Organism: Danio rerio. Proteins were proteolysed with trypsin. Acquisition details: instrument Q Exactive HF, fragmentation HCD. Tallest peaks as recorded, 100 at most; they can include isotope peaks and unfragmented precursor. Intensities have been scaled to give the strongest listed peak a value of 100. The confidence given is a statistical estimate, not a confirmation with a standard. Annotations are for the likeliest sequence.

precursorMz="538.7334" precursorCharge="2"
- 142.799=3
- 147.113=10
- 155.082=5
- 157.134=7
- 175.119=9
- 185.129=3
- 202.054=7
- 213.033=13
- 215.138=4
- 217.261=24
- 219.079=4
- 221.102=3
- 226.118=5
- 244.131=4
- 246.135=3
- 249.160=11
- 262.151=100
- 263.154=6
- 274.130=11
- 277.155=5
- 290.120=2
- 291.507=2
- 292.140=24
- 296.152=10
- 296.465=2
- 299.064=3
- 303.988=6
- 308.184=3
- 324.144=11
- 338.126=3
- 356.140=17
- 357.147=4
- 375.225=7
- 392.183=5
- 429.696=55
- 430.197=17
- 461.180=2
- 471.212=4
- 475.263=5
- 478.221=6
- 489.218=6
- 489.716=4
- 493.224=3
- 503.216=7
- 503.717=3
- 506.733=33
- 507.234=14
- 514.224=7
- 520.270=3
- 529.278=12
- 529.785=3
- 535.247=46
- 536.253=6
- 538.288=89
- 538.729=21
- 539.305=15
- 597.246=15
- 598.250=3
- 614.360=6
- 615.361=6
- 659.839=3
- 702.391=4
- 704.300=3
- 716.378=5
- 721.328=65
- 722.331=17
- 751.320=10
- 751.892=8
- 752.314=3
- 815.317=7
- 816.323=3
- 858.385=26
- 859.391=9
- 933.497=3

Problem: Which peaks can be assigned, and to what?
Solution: 175.119 y1 +R, 262.151 y2 +S, 478.221 y4 +TD, 535.247 y5 +G, 721.328 y6 +W, 858.385 y7 +H, 429.696 y7 2+, 503.216 y8 2+ +M(+15.99), 219.079 b2 +AM(+15.99), 356.140 b3 +H, 815.317 b7, 704.300 y6-NH3, 471.212 y8-CH4SO 2+, 155.082 b2-CH4SO, 292.140 b3-CH4SO, 338.126 b3-H2O, 751.320 b7-CH4SO, 506.733 precursor-CH4SO 2+, 538.729 precursor 2+, 296.152 internal HW-CO, 324.144 internal HW, 263.154 y2 M+1, 357.147 b3 M+1, 430.197 y7 2+ M+1, 503.717 y8 2+ M+1, 507.234 precursor-CH4SO 2+ M+1, 536.253 y5 M+1, 722.331 y6 M+1, 816.323 b7 M+1, 859.391 y7 M+1

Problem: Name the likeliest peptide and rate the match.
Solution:
  AM(+15.99)HWGTDSR: 0.99

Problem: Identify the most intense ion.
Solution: The m/z 262.151 peak is y2, meaning the last 2 residues (SR), charge 1+.